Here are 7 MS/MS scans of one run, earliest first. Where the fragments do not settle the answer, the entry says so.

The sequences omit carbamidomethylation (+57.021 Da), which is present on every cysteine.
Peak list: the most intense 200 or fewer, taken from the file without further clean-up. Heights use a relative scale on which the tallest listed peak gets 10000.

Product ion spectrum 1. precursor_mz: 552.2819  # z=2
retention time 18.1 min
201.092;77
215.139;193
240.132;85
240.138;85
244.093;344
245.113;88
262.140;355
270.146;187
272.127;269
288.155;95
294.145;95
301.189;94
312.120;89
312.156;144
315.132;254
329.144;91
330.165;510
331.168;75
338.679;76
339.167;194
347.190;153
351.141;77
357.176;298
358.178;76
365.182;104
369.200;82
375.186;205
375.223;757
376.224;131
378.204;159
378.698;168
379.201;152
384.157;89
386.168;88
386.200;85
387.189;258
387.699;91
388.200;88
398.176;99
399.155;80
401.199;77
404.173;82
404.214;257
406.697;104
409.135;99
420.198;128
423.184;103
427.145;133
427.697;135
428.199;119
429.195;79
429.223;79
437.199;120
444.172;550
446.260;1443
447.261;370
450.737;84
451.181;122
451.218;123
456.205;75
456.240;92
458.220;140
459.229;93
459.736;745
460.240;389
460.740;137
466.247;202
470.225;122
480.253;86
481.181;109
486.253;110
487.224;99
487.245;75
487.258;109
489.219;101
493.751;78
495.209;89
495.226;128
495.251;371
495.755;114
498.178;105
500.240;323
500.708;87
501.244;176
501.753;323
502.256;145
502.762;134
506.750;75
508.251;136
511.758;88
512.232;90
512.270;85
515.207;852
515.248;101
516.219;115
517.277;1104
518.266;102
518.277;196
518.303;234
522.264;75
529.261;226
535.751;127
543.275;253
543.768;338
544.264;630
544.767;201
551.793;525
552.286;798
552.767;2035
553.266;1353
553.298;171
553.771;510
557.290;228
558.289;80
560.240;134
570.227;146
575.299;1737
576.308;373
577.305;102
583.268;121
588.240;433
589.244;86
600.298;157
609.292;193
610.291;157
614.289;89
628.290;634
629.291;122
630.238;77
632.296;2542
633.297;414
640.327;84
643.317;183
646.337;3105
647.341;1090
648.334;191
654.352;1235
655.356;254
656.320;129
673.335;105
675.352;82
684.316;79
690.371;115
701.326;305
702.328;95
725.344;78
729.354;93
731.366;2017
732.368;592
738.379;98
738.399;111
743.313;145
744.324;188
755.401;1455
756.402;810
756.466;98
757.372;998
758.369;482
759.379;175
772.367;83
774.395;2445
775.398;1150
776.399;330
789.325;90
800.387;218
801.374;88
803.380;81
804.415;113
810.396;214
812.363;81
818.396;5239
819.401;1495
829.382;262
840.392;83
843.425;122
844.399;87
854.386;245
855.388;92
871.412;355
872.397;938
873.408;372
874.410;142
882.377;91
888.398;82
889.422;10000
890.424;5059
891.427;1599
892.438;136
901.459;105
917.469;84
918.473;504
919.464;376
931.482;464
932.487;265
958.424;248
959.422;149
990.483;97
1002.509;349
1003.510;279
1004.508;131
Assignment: TLDQAEALDK
ID confidence: firm, 99%
Competing matches: none
Monoisotopic mass: 1102.5506 Da | Bonds covered: 8 of 9
Fragment matches: 215.14 is b2 | 244.09 is internal-DQ | 245.11 is y2-NH3 | 262.14 is y2 | 288.16 is y5 2+ | 312.16 is b3-H2O | 315.13 is internal-DQA | 329.14 is internal-QAE | 330.17 is b3 | 331.17 is b3 13C | 357.18 is internal-LDQ | 358.18 is internal-LDQ 13C | 375.22 is y3 | 376.22 is y3 13C | 378.70 is y7-H2O 2+ | 379.20 is y7-H2O 2+ 13C | 387.70 is y7 2+ | 388.20 is y7 2+ 13C | 429.20 is internal-EALD | 444.17 is internal-DQAE | 446.26 is y4 | 447.26 is y4 13C | 458.22 is b4 | 501.75 is y9 2+ | 502.26 is y9 2+ 13C | 502.76 is y9 2+ 13C2 | 512.23 is b5-NH3 | 529.26 is b5 | 543.28 is parent-H2O 2+ | 543.77 is parent-NH3 2+ | 557.29 is y5-H2O | 558.29 is y5-H2O 13C | 575.30 is y5 | 576.31 is y5 13C | 646.34 is y6 | 647.34 is y6 13C | 757.37 is y7-NH3 | 758.37 is y7-NH3 13C | 759.38 is y7-NH3 13C2 | 774.40 is y7 | 775.40 is y7 13C | 776.40 is y7 13C2 | 871.41 is y8-H2O | 872.40 is y8-NH3 | 873.41 is y8-NH3 13C | 874.41 is y8-NH3 13C2 | 889.42 is y8 | 890.42 is y8 13C | 891.43 is y8 13C2 | 892.44 is y8 13C3 | 1002.51 is y9 | 1003.51 is y9 13C | 1004.51 is y9 13C2

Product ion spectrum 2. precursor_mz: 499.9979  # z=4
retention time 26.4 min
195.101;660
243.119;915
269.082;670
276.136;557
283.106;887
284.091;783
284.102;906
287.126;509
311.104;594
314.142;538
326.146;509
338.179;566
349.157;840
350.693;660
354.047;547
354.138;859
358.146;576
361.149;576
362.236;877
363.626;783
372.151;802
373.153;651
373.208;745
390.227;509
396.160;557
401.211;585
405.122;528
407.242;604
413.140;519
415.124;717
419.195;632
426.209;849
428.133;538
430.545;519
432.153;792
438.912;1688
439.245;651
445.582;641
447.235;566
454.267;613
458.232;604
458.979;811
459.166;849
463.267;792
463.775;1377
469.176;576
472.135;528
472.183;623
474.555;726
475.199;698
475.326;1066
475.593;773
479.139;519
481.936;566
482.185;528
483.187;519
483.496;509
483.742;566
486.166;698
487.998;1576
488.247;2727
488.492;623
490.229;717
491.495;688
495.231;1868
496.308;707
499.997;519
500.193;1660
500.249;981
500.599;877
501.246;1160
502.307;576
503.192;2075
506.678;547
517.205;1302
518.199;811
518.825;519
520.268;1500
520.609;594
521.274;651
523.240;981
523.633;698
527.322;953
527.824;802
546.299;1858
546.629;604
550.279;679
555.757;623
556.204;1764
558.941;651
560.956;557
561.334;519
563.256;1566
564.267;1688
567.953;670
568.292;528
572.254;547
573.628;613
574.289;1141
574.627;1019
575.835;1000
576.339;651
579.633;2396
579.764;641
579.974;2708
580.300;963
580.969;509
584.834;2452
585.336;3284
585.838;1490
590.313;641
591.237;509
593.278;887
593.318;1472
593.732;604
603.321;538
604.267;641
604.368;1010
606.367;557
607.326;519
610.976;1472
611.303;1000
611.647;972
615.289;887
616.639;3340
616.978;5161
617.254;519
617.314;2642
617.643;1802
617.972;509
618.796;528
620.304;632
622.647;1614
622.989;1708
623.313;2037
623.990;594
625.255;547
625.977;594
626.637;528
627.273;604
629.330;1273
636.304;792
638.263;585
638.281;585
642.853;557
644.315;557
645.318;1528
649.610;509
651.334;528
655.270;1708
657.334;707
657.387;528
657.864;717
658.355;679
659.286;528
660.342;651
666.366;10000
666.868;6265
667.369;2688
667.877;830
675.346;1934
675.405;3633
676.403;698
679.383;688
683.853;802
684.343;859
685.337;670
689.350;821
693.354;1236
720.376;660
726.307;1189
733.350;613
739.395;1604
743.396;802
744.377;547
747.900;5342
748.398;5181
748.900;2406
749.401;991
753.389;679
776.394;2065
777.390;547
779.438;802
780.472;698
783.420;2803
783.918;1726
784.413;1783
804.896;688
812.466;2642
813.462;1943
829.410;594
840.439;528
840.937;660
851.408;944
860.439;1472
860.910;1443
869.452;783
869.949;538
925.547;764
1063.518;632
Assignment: MEGNAYYDKIHAELSKK
ID confidence: firm, 99%
Competing matches: none
Monoisotopic mass: 1995.9724 Da | Bonds covered: 14 of 16
Fragment matches: 362.24 is y3 | 372.15 is internal-EGNA | 390.23 is y10 3+ | 415.12 is b4-NH3 | 432.15 is b4 | 454.27 is y8-H2O 2+ | 463.27 is y8 2+ | 475.20 is a5 | 475.33 is y4 | 486.17 is b5-NH3 | 500.00 is parent 4+ | 500.25 is parent 4+ 13C | 503.19 is b5 | 527.32 is y9 2+ | 527.82 is y9 2+ 13C | 575.84 is y10-H2O 2+ | 576.34 is y10-H2O 2+ 13C | 579.63 is y15 3+ | 584.83 is y10 2+ | 585.34 is y10 2+ 13C | 585.84 is y10 2+ 13C2 | 593.28 is b10 2+ | 604.37 is y5 | 622.65 is y16 3+ | 657.39 is y6-H2O | 657.86 is y11-NH3 2+ | 666.37 is y11 2+ | 666.87 is y11 2+ 13C | 667.37 is y11 2+ 13C2 | 667.88 is y11 2+ 13C3 | 675.41 is y6 | 676.40 is y6 13C | 739.40 is y12-NH3 2+ | 747.90 is y12 2+ | 748.40 is y12 2+ 13C | 748.90 is y12 2+ 13C2 | 749.40 is y12 2+ 13C3 | 783.42 is y13 2+ | 783.92 is y13 2+ 13C | 784.41 is y13 2+ 13C2 | 812.47 is y7 | 813.46 is y7 13C | 840.44 is y14 2+ | 840.94 is y14 2+ 13C | 860.44 is y15-NH3 2+ | 925.55 is y8

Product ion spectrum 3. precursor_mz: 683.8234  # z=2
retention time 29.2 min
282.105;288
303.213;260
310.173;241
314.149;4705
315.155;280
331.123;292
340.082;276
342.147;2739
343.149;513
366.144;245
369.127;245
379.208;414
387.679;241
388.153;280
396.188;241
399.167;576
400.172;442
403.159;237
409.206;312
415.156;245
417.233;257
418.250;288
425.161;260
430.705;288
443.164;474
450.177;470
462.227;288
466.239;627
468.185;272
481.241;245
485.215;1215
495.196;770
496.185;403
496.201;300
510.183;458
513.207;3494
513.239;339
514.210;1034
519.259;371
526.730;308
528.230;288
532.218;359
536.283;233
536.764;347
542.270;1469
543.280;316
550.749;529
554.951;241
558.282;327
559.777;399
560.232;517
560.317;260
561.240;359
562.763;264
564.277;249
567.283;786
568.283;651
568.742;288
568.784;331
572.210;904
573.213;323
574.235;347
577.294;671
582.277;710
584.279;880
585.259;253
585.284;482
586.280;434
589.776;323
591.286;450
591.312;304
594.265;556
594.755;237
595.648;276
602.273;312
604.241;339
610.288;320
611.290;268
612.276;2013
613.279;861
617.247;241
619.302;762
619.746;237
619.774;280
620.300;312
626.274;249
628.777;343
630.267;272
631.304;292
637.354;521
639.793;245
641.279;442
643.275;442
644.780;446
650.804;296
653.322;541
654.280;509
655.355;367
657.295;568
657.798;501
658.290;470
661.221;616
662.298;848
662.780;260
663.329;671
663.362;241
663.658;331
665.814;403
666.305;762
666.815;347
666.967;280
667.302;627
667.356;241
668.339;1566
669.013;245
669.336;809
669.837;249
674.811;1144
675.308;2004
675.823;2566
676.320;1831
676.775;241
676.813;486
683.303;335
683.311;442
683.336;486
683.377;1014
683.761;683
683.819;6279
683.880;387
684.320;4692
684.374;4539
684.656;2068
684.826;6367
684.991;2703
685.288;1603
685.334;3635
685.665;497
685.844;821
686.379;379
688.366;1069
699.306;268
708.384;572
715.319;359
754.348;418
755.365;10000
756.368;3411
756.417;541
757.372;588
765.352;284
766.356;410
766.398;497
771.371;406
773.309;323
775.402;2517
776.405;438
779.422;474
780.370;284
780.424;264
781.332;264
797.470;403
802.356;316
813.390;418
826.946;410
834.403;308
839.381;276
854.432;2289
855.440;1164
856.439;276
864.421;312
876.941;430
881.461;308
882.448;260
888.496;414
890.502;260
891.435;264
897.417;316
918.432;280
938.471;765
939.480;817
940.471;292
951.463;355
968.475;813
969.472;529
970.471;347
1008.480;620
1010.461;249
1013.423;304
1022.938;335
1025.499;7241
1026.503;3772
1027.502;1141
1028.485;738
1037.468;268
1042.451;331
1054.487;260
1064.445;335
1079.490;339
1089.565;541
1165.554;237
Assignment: ANQDGPEIYGFR
ID confidence: firm, 99%
Competing matches: none
Monoisotopic mass: 1365.6313 Da | Bonds covered: 7 of 11
Fragment matches: 314.15 is b3 | 315.16 is b3 13C | 379.21 is y3 | 468.19 is b5-H2O | 542.27 is y4 | 582.28 is y10-H2O 2+ | 591.29 is y10 2+ | 639.79 is y11-NH3 2+ | 655.36 is y5 | 674.81 is parent-H2O 2+ | 675.31 is parent-NH3 2+ | 683.82 is parent 2+ | 684.32 is parent 2+ 13C | 684.83 is parent 2+ 13C2 | 685.33 is parent 2+ 13C3 | 864.42 is y7-NH3 | 881.46 is y7 | 938.47 is y8 | 939.48 is y8 13C

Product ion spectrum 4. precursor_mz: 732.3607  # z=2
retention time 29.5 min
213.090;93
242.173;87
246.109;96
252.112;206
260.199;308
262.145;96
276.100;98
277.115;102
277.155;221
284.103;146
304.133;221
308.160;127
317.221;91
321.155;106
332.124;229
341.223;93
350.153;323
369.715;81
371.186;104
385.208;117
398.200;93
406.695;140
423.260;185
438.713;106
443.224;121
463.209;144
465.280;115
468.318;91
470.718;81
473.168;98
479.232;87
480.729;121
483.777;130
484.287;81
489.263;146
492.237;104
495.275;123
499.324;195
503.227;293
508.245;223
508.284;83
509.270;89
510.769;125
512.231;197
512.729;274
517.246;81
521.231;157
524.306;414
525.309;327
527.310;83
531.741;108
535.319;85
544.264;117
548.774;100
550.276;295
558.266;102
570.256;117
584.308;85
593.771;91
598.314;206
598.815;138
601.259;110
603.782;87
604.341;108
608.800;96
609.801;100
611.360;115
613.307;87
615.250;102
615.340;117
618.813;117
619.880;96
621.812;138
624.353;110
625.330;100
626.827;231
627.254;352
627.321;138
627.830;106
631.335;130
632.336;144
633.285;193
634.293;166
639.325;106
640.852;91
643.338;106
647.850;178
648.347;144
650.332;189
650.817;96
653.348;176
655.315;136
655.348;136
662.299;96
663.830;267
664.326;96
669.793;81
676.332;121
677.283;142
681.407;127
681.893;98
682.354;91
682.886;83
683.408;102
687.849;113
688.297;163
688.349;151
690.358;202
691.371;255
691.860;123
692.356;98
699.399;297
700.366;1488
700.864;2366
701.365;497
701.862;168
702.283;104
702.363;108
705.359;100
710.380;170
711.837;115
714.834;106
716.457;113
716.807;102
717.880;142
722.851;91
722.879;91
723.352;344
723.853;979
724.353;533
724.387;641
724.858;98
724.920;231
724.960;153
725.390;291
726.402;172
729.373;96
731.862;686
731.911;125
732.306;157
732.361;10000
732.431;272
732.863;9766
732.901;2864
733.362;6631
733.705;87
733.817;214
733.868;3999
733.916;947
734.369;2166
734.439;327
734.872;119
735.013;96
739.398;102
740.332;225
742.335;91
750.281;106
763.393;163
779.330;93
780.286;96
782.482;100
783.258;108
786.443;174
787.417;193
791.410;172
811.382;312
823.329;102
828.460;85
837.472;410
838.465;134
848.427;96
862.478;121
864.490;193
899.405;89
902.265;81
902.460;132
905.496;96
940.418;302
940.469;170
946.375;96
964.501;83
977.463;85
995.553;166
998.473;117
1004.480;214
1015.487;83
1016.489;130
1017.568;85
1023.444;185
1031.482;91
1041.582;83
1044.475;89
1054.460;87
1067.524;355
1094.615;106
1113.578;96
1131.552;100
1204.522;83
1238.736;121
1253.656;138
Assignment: HNM(+15.99)DILAETYLK
ID confidence: firm, 99%
Competing matches: none
Monoisotopic mass: 1462.7126 Da | Bonds covered: 8 of 11
Fragment matches: 252.11 is b2 | 260.20 is y2 | 423.26 is y3 | 470.72 is b8 2+ | 512.23 is b9-H2O 2+ | 512.73 is b9-NH3 2+ | 521.23 is b9 2+ | 524.31 is y4 | 593.77 is b10-H2O 2+ | 627.25 is b5 | 653.35 is y5 | 655.32 is y11-NH3 2+ | 663.83 is y11 2+ | 664.33 is y11 2+ 13C | 700.37 is parent-CH4SO 2+ | 700.86 is parent-CH4SO 2+ 13C | 701.37 is parent-CH4SO 2+ 13C2 | 701.86 is parent-CH4SO 2+ 13C3 | 723.35 is parent-H2O 2+ | 723.85 is parent-NH3 2+ | 724.35 is parent-NH3 2+ 13C | 724.39 is y6 | 724.86 is parent-NH3 2+ 13C2 | 732.36 is parent 2+ | 732.86 is parent 2+ 13C | 733.36 is parent 2+ 13C2 | 733.87 is parent 2+ 13C3 | 740.33 is b6 | 811.38 is b7 | 837.47 is y7 | 940.42 is b8 | 977.46 is b9-CH4SO | 1023.44 is b9-H2O | 1204.52 is b10

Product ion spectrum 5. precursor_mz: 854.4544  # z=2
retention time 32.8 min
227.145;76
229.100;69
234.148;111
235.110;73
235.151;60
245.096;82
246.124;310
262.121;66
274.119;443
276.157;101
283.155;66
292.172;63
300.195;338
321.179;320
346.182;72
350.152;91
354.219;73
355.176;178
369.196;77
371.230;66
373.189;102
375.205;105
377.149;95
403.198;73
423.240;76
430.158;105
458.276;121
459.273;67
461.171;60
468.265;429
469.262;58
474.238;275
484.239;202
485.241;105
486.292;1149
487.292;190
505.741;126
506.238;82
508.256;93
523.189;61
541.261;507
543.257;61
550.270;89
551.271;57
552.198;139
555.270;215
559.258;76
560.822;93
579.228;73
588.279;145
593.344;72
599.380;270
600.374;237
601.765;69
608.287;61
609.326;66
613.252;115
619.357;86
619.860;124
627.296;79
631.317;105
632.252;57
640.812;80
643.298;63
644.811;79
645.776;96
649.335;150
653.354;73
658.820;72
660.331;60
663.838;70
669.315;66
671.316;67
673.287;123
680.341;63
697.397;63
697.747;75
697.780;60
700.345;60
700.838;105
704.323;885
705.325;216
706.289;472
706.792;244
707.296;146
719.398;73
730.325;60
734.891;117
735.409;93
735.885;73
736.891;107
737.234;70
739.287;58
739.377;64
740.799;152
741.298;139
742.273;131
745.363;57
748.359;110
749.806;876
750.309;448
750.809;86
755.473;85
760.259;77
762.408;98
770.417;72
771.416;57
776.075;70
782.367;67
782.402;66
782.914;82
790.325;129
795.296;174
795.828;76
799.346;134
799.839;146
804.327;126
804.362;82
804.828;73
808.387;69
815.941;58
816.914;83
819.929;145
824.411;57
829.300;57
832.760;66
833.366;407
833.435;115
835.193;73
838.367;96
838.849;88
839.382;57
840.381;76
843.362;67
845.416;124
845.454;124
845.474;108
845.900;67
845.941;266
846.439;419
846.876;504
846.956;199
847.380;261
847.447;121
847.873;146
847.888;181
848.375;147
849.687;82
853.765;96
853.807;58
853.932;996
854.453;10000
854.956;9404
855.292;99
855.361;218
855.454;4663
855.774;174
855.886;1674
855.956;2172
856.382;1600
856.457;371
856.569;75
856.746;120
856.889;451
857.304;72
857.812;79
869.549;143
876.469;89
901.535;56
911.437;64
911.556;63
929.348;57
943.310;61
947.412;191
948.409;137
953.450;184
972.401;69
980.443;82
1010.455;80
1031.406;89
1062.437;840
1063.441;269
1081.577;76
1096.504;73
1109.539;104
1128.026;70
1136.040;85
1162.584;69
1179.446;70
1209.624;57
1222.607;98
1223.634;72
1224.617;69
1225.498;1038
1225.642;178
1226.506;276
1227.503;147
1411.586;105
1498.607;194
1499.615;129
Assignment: AAAYANYDLGVLPIEK
ID confidence: good, 90%
Competing matches: none
Monoisotopic mass: 1706.8879 Da | Bonds covered: 5 of 15
Fragment matches: 276.16 is y2 | 371.23 is y3-H2O | 469.26 is y4-NH3 | 486.29 is y4 | 487.29 is y4 13C | 599.38 is y5 | 739.38 is y13-NH3 2+ | 755.47 is y7 | 845.45 is parent-H2O 2+ | 845.94 is parent-NH3 2+ | 846.44 is parent-NH3 2+ 13C | 854.45 is parent 2+ | 854.96 is parent 2+ 13C | 855.45 is parent 2+ 13C2 | 855.96 is parent 2+ 13C3 | 953.45 is b9 | 1010.46 is b10 | 1109.54 is b11 | 1222.61 is b12

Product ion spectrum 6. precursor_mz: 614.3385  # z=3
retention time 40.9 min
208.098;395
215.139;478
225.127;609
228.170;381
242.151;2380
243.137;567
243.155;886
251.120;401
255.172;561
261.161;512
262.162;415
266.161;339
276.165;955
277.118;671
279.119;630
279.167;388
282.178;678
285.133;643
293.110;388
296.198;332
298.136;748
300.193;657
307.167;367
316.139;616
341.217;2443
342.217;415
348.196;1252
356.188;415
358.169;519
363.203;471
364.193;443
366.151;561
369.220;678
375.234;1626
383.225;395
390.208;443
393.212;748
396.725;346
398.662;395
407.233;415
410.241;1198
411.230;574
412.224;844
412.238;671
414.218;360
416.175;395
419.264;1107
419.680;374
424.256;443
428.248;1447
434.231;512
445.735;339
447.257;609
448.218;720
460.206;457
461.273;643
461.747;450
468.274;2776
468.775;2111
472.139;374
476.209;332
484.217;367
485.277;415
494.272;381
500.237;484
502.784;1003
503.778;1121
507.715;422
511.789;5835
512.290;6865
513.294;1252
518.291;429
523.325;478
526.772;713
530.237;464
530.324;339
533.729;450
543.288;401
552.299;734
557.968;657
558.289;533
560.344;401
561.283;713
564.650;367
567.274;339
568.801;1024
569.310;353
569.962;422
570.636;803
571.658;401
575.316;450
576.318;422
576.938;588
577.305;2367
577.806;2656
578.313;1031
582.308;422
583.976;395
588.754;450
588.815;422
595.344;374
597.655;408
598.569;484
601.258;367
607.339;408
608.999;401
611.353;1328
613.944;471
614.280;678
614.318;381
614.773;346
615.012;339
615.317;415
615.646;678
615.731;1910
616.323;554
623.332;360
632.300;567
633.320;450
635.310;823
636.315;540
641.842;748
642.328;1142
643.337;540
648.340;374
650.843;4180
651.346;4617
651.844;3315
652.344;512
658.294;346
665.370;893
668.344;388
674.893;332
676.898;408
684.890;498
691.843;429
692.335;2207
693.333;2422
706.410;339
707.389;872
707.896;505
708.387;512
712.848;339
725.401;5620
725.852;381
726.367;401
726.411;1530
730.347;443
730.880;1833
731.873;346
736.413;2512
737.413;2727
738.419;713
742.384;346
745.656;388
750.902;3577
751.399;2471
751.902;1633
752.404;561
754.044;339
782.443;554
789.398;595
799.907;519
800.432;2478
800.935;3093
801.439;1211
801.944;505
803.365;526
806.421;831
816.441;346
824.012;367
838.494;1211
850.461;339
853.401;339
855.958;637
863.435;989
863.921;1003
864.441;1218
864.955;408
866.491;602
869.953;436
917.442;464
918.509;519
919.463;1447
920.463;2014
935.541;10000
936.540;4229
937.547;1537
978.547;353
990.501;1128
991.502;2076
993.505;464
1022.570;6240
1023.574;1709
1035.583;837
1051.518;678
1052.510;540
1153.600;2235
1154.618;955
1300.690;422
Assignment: LQVSIFMSPINVHVTR
ID confidence: firm, 99%
Competing matches: none
Monoisotopic mass: 1840.0029 Da | Bonds covered: 13 of 15
Fragment matches: 225.13 is b2-NH3 | 242.15 is b2 | 243.16 is b2 13C | 276.17 is y2 | 282.18 is internal-VSI-H2O | 300.19 is internal-VSI | 341.22 is b3 | 363.20 is y6 2+ | 375.23 is y3 | 410.24 is b4-H2O | 411.23 is b4-NH3 | 424.26 is internal-PINV | 428.25 is b4 | 447.26 is internal-VSIF | 468.27 is y8 2+ | 468.78 is y8 2+ 13C | 494.27 is y4-H2O | 502.78 is y9-H2O 2+ | 511.79 is y9 2+ | 512.29 is y4 | 513.29 is y4 13C | 523.33 is b5-H2O | 568.80 is y10-NH3 2+ | 577.31 is y10 2+ | 577.81 is y10 2+ 13C | 611.35 is y5 | 641.84 is y11-H2O 2+ | 642.33 is y11-NH3 2+ | 650.84 is y11 2+ | 651.35 is y11 2+ 13C | 651.84 is y11 2+ 13C2 | 652.34 is y11 2+ 13C3 | 707.39 is y12 2+ | 707.90 is y12 2+ 13C | 725.40 is y6 | 742.38 is y13-NH3 2+ | 750.90 is y13 2+ | 751.40 is y13 2+ 13C | 751.90 is y13 2+ 13C2 | 752.40 is y13 2+ 13C3 | 800.43 is y14 2+ | 800.94 is y14 2+ 13C | 801.44 is y14 2+ 13C2 | 801.94 is y14 2+ 13C3 | 838.49 is y7 | 855.96 is y15-NH3 2+ | 918.51 is y8-NH3 | 935.54 is y8 | 936.54 is y8 13C | 937.55 is y8 13C2 | 1022.57 is y9 | 1023.57 is y9 13C | 1153.60 is y10 | 1300.69 is y11
Probable co-eluting peptide: FHAPVIAIAGGLGSFEPR (3+, m/z 613.67): 285.13 is b2 | 635.31 is y5 | 665.37 is b6 | 692.34 is y6 | 736.41 is b7 | 919.46 is y9 | 990.50 is y10

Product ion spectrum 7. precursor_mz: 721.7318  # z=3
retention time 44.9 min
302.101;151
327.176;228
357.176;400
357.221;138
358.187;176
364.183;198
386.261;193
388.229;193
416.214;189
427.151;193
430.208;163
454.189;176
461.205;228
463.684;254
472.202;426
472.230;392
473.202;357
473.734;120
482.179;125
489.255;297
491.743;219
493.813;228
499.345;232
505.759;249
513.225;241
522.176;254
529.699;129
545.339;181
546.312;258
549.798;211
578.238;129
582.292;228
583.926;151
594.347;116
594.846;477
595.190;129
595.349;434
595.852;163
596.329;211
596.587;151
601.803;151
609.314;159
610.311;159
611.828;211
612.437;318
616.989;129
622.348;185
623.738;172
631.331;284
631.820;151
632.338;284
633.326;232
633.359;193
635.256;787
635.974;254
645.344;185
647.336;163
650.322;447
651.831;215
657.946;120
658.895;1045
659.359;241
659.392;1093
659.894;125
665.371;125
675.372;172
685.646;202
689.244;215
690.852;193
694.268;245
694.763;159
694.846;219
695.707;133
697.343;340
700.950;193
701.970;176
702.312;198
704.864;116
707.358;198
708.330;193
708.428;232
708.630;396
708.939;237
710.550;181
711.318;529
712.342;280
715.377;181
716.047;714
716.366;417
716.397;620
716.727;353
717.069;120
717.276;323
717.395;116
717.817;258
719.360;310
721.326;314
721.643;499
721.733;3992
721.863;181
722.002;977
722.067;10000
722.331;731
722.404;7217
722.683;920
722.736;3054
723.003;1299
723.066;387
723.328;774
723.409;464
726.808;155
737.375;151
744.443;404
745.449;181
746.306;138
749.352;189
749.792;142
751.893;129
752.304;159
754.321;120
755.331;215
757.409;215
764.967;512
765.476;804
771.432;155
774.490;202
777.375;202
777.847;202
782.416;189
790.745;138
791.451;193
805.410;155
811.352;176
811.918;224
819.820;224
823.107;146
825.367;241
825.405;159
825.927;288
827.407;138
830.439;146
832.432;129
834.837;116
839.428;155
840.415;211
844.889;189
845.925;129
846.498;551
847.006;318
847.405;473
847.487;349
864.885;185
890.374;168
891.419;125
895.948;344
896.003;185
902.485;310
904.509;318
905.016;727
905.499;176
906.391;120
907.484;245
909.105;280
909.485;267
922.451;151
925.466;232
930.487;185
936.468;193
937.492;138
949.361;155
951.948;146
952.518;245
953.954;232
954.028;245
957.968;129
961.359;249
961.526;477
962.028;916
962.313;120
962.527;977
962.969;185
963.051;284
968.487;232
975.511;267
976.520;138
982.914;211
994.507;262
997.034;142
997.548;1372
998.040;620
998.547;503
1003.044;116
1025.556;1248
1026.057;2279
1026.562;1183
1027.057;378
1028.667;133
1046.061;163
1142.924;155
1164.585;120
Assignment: LGADDYLVKPFSIEELLLK
ID confidence: tentative, 50%
Competing matches: LGADDYLVKPFSIEELILK - tentative, 50%
Fragment matches (best match): 357.18 is b4 | 454.19 is b5-H2O | 472.20 is b5 | 546.31 is y9 2+ | 594.85 is y10 2+ | 595.35 is y10 2+ 13C | 595.85 is y10 2+ 13C2 | 601.80 is b11-NH3 2+ | 610.31 is b11 2+ | 635.26 is b6 | 658.90 is y11 2+ | 659.39 is y11 2+ 13C | 659.89 is y11 2+ 13C2 | 708.43 is y12 2+ | 716.05 is parent-NH3 3+ | 721.73 is parent 3+ | 722.07 is parent 3+ 13C | 722.40 is parent 3+ 13C2 | 722.74 is parent 3+ 13C3 | 744.44 is y6 | 745.45 is y6 13C | 764.97 is y13 2+ | 839.43 is b15 2+ | 846.50 is y14 2+ | 847.01 is y14 2+ 13C | 847.41 is b8 | 895.95 is b16 2+ | 952.52 is b17 2+ | 961.53 is y16 2+ | 962.03 is y16 2+ 13C | 962.53 is y16 2+ 13C2 | 975.51 is b9 | 976.52 is b9 13C | 997.03 is y17 2+ | 1025.56 is y18 2+ | 1026.06 is y18 2+ 13C | 1026.56 is y18 2+ 13C2 | 1027.06 is y18 2+ 13C3

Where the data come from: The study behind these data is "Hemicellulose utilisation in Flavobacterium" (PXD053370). This one is from Flavobacterium sp. F52. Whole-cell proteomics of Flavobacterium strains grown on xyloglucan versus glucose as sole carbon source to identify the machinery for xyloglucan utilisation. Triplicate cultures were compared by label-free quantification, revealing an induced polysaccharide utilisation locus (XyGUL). Experimental condition: material: whole cells; medium: minimal A medium with glucose. The digest was prepared with trypsin. Recorded on Orbitrap Fusion.